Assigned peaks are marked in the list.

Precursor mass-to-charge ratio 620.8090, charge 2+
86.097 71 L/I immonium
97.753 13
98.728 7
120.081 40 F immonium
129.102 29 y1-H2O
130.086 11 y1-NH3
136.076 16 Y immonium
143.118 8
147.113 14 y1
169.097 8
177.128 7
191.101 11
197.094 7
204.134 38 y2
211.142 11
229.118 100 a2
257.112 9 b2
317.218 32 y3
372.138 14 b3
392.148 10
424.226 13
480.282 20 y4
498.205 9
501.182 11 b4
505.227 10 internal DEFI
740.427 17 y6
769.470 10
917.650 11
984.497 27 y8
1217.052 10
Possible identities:
  (+42.01)-DVDEFIYIGK (85%)
Precursor error: +0.9 ppm
Share of listed intensity explained: 77%
Backbone bonds with an ion: 7 of 9
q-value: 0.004
Precursor neutral mass: 1239.603 Da
Residues whose order the peaks leave open: D1-V2, F5-I6

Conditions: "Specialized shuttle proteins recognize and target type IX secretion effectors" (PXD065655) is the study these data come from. Derived from Flavobacterium johnsoniae. Sample details: strain: CJ1827 (streptomycin-resistant derivative of ATCC 17061); material: cell lysate; medium: Casitone Yeast Extract (CYE); extract: anti-GFP co-immunoprecipitation after DSSO cross-linking. The digesting enzyme was trypsin. Instrument | Q Exactive Plus. The peak lists were processed by MaxQuant, which moves fragments of known charge to their 1+ m/z.